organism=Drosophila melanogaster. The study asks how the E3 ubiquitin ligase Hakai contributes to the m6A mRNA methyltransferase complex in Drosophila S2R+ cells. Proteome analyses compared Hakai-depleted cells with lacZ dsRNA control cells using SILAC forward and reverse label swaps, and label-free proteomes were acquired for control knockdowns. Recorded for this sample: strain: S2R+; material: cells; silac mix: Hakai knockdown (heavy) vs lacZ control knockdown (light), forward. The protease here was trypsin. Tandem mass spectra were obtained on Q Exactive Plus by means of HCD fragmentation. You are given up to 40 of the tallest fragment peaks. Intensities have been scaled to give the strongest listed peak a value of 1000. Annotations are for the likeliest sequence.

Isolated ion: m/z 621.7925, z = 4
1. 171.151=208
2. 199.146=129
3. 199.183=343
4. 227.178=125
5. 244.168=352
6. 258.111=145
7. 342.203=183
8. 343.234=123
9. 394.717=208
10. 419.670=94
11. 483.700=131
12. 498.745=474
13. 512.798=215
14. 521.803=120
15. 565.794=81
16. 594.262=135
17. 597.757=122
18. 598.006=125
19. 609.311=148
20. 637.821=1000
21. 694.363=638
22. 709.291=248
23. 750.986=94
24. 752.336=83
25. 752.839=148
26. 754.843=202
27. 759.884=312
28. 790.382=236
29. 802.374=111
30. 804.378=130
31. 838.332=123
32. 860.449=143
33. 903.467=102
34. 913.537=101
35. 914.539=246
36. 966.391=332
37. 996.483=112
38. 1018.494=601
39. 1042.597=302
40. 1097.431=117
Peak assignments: 860.449: y7+, 565.794: y10++ +NGV, 609.311: y11++ +S, 637.821: y12++ +G, 694.363: y13++ +L, 759.884: y14++ +M, 594.262: b7+, 709.291: b8+ +D, 838.332: b9+ +E, 419.670: b9++, 966.391: b10+ +Q, 483.700: b10++, 1097.431: b11+ +M
Suggested sequence: AAHADGADEQMLGSNGVEDKLAER
Chance of being right: 0.90
Modifications: none
Calculated mass: 2483.1347 Da
Error: +2.5 ppm
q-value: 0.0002
Source protein: alpha-glucosidase (CD98hc, A0A0B4KGE4)
Location: 71-94
Taxon: Drosophila melanogaster